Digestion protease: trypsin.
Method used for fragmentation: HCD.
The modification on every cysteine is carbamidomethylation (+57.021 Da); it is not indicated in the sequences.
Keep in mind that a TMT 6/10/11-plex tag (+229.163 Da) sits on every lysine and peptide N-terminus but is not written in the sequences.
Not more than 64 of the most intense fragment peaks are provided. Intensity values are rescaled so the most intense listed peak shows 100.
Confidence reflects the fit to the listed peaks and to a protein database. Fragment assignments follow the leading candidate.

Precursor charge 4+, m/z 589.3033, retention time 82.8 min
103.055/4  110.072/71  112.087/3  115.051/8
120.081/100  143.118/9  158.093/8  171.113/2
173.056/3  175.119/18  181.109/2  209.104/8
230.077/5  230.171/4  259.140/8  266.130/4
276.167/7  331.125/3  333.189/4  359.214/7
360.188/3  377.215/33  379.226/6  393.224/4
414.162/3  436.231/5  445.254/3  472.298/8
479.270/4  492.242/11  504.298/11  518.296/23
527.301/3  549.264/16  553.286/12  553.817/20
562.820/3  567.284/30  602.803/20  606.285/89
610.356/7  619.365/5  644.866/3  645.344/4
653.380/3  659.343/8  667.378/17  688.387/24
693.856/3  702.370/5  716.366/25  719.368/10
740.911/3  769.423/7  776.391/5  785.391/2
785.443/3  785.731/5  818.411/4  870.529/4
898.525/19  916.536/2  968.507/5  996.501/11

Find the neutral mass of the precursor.
It is 2353.184 Da, since (m/z − 1.00728) × 4 gives that value.

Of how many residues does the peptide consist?
19 residues in total.

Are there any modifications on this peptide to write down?
Yes. Present: phosphorylation on S4.

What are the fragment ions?
ion	m/z
y1	175.119
y2	276.167
y3	377.215
y4	492.242
y5	549.264
y6	606.285
y7	719.368
y7 2+	360.188
y8	776.391
b1	359.214
b2	472.298
b3	619.365
b6	996.501
b7 2+	567.284
b8 2+	602.803
b9 2+	659.343
b10 2+	716.366
b12 2+	818.411
y1-NH3	158.093
y2-NH3	259.140
y5-H2O 2+	266.130
b4-H3PO4	688.387
b5-H3PO4	785.443
b6-H3PO4	898.525
b7-H3PO4 2+	518.296
b8-H3PO4 2+	553.817
b9-H3PO4 2+	610.356
b10-H3PO4 2+	667.378
b11-H3PO4 2+	740.911
b12-H3PO4 2+	769.423
a6	968.507
internal-GG	115.051
internal-GI-CO	143.118
internal-GI	171.113
internal-GD	173.056
internal-HA-CO	181.109
internal-HA	209.104
internal-GGD	230.077
internal-GGDT	331.125
internal-HALN	436.231
Imm-H	110.072
Imm-R-NH3	112.087
Imm-F	120.081
tag ion	230.171

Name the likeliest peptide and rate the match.
ELFS[Phospho]PLHALNFGIGGDTTR, high, 99%

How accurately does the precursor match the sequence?
+7.2 ppm, based on a calculated m/z of 589.2990.

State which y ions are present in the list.
y1, y2, y3, y4, y5, y6, y7 and y8.